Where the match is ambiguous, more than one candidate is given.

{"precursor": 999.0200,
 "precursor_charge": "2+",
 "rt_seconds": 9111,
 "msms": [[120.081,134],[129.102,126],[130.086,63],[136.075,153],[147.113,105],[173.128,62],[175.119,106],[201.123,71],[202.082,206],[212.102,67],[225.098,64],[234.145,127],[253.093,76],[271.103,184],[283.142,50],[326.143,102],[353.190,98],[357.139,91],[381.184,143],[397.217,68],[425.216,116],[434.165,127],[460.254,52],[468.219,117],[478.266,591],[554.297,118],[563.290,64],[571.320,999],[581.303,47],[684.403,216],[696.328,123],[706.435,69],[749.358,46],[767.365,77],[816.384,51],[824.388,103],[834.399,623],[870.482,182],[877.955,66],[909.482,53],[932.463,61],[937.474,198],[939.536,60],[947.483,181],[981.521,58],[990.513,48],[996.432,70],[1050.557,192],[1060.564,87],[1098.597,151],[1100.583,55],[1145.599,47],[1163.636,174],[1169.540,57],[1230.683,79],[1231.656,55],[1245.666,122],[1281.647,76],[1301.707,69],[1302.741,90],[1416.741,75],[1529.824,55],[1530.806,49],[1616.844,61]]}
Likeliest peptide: GSVHSLDAGLLLPSGDPFSK (99%)
Formula: C89H141N23O29
Calculated mass: 1996.0266 Da
Intensity explained: 52%
Backbone bonds with an ion: 12 of 19
From protein: Rab GTPase-binding effector protein 1 (RABEP1, Q15276)
Residues: 373-392
Measured neutral mass: 1996.025 Da
Order taken from the database: G1-H4, P13-D16, P17-F18
Fragment ions:
120.081 F immonium
129.102 y1-H2O+
130.086 y1-NH3+
147.113 y1+
173.128 int. SL-CO
201.123 int. SL
225.098 int. HS
234.145 y2+
353.190 a4+
357.139 int. PSGD
381.184 b4+
460.254 y4-H2O+
468.219 b5+
478.266 y4+
563.290 b6-H2O+
581.303 b6+
696.328 b7+
749.358 b8-H2O+
767.365 b8+
816.384 y8-H2O+
824.388 b9+
834.399 y8+
909.482 a10+
937.474 b10+
947.483 y9+
990.513 prec-NH3++
1050.557 b11+
1060.564 y10+
1163.636 b12+
1230.683 y12+
1301.707 y13+
1416.741 y14+
1529.824 y15+

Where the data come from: The sample comes from Homo sapiens. Recorded for this sample: run type: fraction series; strain: HEK293; material: cells; dose: 250 µg peptide; fraction: 04. Protein digestion was performed with trypsin. Precursor fragmentation: HCD.